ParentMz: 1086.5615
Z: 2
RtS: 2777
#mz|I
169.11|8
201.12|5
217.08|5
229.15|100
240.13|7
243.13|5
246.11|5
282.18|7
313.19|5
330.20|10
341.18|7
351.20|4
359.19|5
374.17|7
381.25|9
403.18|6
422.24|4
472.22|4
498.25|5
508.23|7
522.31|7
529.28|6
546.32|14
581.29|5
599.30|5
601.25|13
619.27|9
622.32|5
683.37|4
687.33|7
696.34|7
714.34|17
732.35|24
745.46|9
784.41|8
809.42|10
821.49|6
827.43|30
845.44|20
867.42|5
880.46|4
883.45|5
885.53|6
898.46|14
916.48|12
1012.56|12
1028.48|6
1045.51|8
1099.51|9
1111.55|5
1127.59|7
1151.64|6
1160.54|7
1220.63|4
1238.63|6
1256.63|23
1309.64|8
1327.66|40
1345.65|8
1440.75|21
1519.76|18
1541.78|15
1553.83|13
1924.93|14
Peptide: SGTIMELLAEDGKPVSVDTPL
Probability: 0.99
Chemical formula: C94H158N22O34S; Calculated monoisotopic mass: 2171.1032 Da; Precursor error: +2.4 ppm; Explained intensity: 66%; Bonds covered: 12 of 20; Measured neutral mass: 2171.108 Da; Cleavage: one end was not made by the enzyme; Order not shown by the fragments: S1-T3, M5-E6, G12-K13, P14-V15, S16-D18, P20-L21
Identified fragments: 229.15 (y2); 330.20 (y3); 1012.56 (y10); 1127.59 (y11); 1256.63 (y12); 1327.66 (y13); 1440.75 (y14); 1553.83 (y15); 246.11 (b3); 359.19 (b4); 619.27 (b6); 732.35 (b7); 845.44 (b8); 916.48 (b9); 1045.51 (b10); 1160.54 (b11); 1345.65 (b13); 1541.78 (b15); 341.18 (b4-18); 472.22 (b5-18); 601.25 (b6-18); 714.34 (b7-18); 827.43 (b8-18); 898.46 (b9-18); 217.08 (int. DT); 243.13 (int. EL); 374.17 (int. IME); 403.18 (int. SVDT); 498.25 (int. PVSVD); 599.30 (int. PVSVDT)

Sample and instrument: Species sampled: Arabidopsis thaliana. The study maps nitrogen-dependent interactomes of the SnRK1 and TOR kinase complexes in Arabidopsis PSB-D cell suspension cultures. Bait fusions were analysed by GSrhino affinity purification or TurboID proximity labeling, in triplicate, under 48 h nitrogen starvation or after 1 mM KNO3 repletion (15 min or 1 h), with wild-type or GFP-TurboID negative controls. Conditions of this sample: strain: PSB-D cell culture; material: cell suspension culture cells. The proteins were cleaved with trypsin. MS/MS acquired on Q Exactive.